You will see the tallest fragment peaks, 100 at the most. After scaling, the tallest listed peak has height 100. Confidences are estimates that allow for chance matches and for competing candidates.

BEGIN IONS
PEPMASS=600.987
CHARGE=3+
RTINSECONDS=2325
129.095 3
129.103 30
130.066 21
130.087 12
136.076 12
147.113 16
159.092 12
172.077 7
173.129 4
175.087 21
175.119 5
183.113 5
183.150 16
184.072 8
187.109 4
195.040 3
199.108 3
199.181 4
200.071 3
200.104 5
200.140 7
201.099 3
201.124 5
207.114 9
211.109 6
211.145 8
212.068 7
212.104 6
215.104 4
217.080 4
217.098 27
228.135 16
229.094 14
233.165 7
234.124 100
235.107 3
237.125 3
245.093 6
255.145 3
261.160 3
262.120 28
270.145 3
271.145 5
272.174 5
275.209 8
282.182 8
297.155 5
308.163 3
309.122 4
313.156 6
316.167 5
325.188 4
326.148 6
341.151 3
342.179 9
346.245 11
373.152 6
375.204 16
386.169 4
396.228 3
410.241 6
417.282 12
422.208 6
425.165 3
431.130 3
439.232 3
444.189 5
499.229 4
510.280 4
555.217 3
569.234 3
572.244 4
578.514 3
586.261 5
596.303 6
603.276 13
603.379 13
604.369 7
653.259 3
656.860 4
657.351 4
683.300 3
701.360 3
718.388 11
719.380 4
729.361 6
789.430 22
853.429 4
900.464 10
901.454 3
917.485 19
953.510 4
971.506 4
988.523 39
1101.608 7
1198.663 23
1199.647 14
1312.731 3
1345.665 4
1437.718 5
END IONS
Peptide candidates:
- NFINNPLAQADWAAKK (almost certain, 99%)
Modifications: none; Molecular formula: C82H125N23O23; Explained intensity: 62%; Bonds covered: 13 of 15; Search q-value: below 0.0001; Source protein: Myosin-9 (MYH9, P35579); Precursor neutral mass: 1799.939 Da; Residues the ladder does not order: N1-F2, D11-W12
Peak annotations:
129.103  y1-H2O+
130.087  y1-NH3+
147.113  y1+
159.092  Imm-W
183.150  internal-PL-CO
200.104  internal-AQ
200.140  internal-AK
201.099  internal-NN-CO
211.145  internal-PL
212.104  internal-NP
228.135  internal-IN
229.094  internal-NN
233.165  internal-FI-CO
234.124  a2+
245.093  b2-NH3+
261.160  internal-FI
262.120  b2+
275.209  y2+
282.182  internal-PLA
325.188  internal-NPL
326.148  internal-NNP
342.179  internal-INN
346.245  y3+
373.152  internal-ADW
375.204  b3+
386.169  internal-AQAD
396.228  internal-NPLA
410.241  internal-PLAQ
417.282  y4+
439.232  internal-INNP
444.189  internal-ADWA
586.261  b5-NH3+
596.303  internal-PLAQAD
656.860  y12++
701.360  y6-NH3+
718.388  y6+
789.430  y7+
900.464  y8-NH3+
917.485  y8+
971.506  y9-NH3+
988.523  y9+
1101.608  y10+
1198.663  y11+

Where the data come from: The sample material stems from Homo sapiens. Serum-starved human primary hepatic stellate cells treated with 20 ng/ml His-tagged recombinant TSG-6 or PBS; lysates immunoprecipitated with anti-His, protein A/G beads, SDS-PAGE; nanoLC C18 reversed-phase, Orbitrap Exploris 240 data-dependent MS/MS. Recorded for this sample: material: primary hepatic stellate cells; treatment: vehicle (PBS); time: 1 h; extract: anti-His tag co-immunoprecipitation. Proteins were proteolysed with trypsin. Fragmentation: HCD.